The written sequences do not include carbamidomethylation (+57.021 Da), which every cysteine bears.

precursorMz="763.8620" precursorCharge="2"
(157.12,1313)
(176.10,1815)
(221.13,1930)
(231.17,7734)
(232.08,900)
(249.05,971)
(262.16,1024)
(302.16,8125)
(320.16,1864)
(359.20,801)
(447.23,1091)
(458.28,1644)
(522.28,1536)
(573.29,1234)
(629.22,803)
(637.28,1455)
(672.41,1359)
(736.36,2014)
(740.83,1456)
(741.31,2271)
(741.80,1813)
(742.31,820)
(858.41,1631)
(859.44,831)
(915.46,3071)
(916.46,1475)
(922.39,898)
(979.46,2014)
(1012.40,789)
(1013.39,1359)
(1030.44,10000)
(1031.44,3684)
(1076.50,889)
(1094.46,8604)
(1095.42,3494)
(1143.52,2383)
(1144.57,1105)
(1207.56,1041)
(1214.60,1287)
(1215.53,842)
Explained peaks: 157.12: y1-18 | 221.13: a2 | 231.17: b2-18 | 249.05: b2 | 262.16: y2 | 302.16: b3-18 | 320.16: b3 | 522.28: y4 | 637.28: y5 | 736.36: y6 | 922.39: y8 | 979.46: y9 | 1076.50: y10-18 | 1094.46: y10 | 1095.42: y10 13C | 1207.56: y11
Sequence: FTALN[+0.9840]GGEVDM[+15.9949]LSR (high)
Mass error: +0.8 ppm | Explained intensity: 50% | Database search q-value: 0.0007 | Source protein: Extracellular solute-binding protein, family 3 (Tery_1998, Q113S7) | Protein's organism: Trichodesmium erythraeum | Order not shown by the fragments: F1-T2, G7-E8, M11-L12, S13-R14

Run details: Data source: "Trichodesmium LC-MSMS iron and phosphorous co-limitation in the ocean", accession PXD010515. Source organism: Trichodesmium erythraeum IMS101. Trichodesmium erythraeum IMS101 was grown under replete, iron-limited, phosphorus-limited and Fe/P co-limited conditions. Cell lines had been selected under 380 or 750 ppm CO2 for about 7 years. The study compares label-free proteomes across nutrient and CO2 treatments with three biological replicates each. Recorded for this sample: strain: IMS101. The protease used was trypsin. The instrument was Orbitrap Fusion. Fragments were measured at unit resolution, so match them within 0.5 m/z.